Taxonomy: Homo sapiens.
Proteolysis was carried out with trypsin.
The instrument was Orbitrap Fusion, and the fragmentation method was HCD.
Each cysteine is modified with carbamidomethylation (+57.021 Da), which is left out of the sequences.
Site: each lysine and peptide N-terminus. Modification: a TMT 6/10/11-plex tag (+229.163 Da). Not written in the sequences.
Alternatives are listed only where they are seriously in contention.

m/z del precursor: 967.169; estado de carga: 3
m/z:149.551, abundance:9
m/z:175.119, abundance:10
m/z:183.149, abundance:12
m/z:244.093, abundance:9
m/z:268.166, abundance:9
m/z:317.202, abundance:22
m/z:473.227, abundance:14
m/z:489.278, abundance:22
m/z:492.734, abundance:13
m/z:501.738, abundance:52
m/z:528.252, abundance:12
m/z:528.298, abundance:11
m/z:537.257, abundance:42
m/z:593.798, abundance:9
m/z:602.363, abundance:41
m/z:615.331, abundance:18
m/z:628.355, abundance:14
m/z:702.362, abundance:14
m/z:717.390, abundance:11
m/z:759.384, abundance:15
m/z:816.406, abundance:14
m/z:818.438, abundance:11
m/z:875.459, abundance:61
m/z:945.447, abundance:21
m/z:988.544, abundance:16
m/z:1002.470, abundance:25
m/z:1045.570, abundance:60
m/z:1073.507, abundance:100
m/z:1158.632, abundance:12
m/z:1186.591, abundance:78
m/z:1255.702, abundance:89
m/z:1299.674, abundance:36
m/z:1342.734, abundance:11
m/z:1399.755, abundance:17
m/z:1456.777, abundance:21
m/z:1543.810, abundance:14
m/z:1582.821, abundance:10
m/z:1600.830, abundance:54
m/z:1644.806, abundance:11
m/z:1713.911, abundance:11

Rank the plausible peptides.
SPGGSSGGEGALIGSGGSPLGLGTDIGGSIR (99%)

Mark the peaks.
m/z 175.119: y1+
m/z 244.093: internal GGE
m/z 268.166: internal PLG
m/z 317.202: b1+
m/z 489.278: y5+
m/z 528.298: b4+
m/z 602.363: y6+
m/z 615.331: b5+
m/z 628.355: y13++
m/z 702.362: b6+
m/z 717.390: y7+
m/z 759.384: b7+
m/z 816.406: b8+
m/z 818.438: y8+
m/z 875.459: y9+
m/z 945.447: b9+
m/z 988.544: y10+
m/z 1002.470: b10+
m/z 1045.570: y11+
m/z 1073.507: b11+
m/z 1186.591: b12+
m/z 1255.702: y13+
m/z 1299.674: b13+
m/z 1342.734: y14+
m/z 1399.755: y15+
m/z 1456.777: y16+
m/z 1543.810: y17+
m/z 1582.821: y18-H2O+
m/z 1600.830: y18+
m/z 1644.806: b18+
m/z 1713.911: y19+